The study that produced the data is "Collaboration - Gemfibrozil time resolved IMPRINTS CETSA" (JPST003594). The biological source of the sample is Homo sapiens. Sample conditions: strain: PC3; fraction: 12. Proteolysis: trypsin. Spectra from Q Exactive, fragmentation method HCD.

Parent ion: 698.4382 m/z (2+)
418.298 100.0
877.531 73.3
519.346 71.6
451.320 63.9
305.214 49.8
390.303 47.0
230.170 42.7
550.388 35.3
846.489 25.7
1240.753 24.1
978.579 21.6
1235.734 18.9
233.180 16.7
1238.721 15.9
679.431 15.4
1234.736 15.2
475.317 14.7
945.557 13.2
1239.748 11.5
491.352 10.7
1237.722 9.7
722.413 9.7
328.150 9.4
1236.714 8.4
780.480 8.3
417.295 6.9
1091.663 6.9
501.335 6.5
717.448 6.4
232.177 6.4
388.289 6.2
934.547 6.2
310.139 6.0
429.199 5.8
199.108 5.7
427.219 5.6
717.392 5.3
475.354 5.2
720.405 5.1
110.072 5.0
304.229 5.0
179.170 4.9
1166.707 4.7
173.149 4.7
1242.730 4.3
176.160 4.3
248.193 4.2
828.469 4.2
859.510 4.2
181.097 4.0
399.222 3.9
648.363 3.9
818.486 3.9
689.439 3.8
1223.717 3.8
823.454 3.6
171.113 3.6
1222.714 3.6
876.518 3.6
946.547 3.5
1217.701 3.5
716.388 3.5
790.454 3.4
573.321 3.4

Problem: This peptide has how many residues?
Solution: 7 residues in total.

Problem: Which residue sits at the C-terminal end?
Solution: K = lysine.

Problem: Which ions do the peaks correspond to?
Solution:
y1	451.320
y2	550.388
y3	679.431
y4	780.480
y5	877.531
y6	978.579
b1	418.298
b2	519.346
b4	717.448
b5	846.489
b6	945.557
b2-H2O	501.335
a1	390.303
a2	491.352
p-H2O(2+)	689.439
int TP-CO	171.113
int TP-H2O	181.097
int TP	199.108
int PTE-H2O	310.139
int PTE	328.150
int PTEV	427.219
int TPTE	429.199
whole tag	305.214

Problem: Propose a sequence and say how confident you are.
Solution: [TMTpro]-LTPTEVK[TMTpro] - 0.99

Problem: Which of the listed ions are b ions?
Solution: b1, b2, b4, b5 and b6.

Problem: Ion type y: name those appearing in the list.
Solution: y1, y2, y3, y4, y5 and y6.